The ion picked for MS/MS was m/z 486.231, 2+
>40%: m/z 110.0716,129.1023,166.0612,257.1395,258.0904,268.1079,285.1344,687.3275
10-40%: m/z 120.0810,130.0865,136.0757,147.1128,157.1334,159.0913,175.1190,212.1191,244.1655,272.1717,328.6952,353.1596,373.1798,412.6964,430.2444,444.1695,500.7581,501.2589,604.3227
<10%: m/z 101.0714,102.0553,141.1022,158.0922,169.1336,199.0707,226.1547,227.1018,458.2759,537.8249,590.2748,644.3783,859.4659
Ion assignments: Imm-H at 110.0716, Imm-F at 120.0810, y(1)-H2O at 129.1023, y(1)-NH3 at 130.0865, y(1) at 147.1128, Imm-W at 159.0913, y(2)-H2O at 226.1547, y(2) at 244.1655, a(2) at 257.1395, internal-PC[Carbamidomethyl] at 258.0904, b(2) at 285.1344, y(6)²⁺ at 412.6964, y(3) at 430.2444, internal-PC[Carbamidomethyl]W at 444.1695, y(4) at 590.2748, y(5) at 687.3275
Suggested sequence: FHPC[Carbamidomethyl]WPK [99%]
Backbone bonds with an ion: 6 of 6 | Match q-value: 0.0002 | Taxon: Mus musculus | Neutral mass: 970.447 Da | Order not shown by the fragments: none

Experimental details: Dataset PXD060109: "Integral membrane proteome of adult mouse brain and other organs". The origin of the sample is Mus musculus. The enzyme used for digestion was trypsin.